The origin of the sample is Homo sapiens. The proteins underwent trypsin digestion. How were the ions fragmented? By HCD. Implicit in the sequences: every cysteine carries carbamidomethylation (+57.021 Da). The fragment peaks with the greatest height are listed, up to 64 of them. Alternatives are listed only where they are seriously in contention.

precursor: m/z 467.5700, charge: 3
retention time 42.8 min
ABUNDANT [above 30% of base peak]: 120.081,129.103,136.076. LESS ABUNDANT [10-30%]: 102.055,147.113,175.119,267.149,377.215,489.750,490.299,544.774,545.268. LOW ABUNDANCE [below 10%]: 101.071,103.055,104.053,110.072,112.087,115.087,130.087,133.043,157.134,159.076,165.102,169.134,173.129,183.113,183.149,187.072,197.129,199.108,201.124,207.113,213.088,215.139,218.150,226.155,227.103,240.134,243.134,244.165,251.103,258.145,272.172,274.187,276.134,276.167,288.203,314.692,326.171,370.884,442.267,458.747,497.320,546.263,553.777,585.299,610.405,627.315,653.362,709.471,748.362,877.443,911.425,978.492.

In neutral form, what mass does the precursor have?
Multiplying (m/z − 1.00728) by 3 gives a neutral mass of 1399.688 Da.

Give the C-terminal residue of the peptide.
Lysine (K)

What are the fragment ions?
mz,ion
147.113,y(1) +K
218.150,y(2) +A
877.443,y(7)
978.492,y(8) +T
489.750,y(8)(2+)
553.777,y(9)(2+) +Q
627.315,y(10)(2+) +F
129.103,y(1)-18
130.087,y(1)-17
201.124,y(2)-17
442.267,y(4)-18
544.774,y(9)-18(2+)
545.268,y(9)-17(2+)
267.149,a(2)
101.071,imm(Q)
102.055,imm(E)
120.081,imm(F)
133.043,imm(C(cam))

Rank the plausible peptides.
{"FFQTCEKELAK": "secure, 99%"}

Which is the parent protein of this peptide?
Solute carrier family 53 member 1 (XPR1, Q9UBH6), residues 58 to 68.

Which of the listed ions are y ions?
y1, y2, y7, y8, y9 and y10.

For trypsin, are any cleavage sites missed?
1, namely after K7.

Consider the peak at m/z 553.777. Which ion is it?
The signal at m/z 553.777 is annotated y(9)(2+): the last 9 residues (QTCEKELAK), charge 2+.